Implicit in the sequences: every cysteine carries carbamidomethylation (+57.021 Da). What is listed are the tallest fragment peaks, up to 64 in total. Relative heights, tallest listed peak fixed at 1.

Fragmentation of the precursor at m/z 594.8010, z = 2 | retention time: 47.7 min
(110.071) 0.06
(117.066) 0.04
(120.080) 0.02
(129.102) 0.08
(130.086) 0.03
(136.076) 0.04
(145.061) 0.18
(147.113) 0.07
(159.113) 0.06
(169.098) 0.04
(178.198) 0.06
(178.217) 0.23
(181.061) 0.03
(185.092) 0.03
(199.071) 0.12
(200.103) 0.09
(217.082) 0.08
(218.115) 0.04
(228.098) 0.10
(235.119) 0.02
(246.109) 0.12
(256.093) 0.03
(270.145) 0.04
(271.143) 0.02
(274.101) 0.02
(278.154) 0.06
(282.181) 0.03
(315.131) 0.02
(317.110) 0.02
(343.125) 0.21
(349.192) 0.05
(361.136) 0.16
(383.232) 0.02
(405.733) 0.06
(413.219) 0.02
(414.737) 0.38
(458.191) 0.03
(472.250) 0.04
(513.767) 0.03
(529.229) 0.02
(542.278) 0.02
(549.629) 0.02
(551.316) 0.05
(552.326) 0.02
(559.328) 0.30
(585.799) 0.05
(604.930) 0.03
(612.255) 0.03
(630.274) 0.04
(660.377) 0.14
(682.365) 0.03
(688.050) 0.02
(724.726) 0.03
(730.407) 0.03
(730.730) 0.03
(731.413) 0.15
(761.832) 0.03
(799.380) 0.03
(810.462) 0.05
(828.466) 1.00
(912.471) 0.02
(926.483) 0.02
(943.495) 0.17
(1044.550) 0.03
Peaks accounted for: y8 = 828.466, y8^2 = 414.737, y5 = 559.328, b4-H2O = 343.125, b2 = 145.061, y9 = 943.495, b4 = 361.136, y7 = 731.413, y6 = 660.377, b3 = 246.109, int TD-H2O = 199.071, b3-H2O = 228.098, y1-H2O = 129.102, int TD = 217.082, y1 = 147.113, y2 = 278.154, y8-H2O^2 = 405.733, y3 = 349.192, y8-H2O = 810.462, prec-H2O^2 = 585.799, int PATPLA = 551.316, b7 = 630.274, a3 = 218.115, int PAT = 270.145, a2 = 117.066, int PA = 169.098, y9^2 = 472.250, y1-NH3 = 130.086, y10-H2O^2 = 513.767, int PLA = 282.181, b5 = 458.191, y10 = 1044.550, int PLAM = 413.219, y11-H2O^2 = 542.278, b6 = 529.229, int ATPL = 383.232
Peptide: SGTDPATPLAMK
Posterior probability: 99%
Molecular formula: C50H85N13O18S
Calculated mass: 1187.5856 Da
Intensity explained: 79%
Neutral mass: 1187.587 Da
Order not fixed by the main ion series: S1-G2, P8-L9

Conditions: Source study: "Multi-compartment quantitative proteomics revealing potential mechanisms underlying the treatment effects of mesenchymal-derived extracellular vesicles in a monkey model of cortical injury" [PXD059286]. Sample origin: Macaca mulatta. The sample: material: depleted plasma; health: cortical injury of primary motor cortex; time: 14 days after injury (before second infusion). The proteins had been digested by trypsin. These are HCD spectra acquired on Orbitrap Fusion Lumos.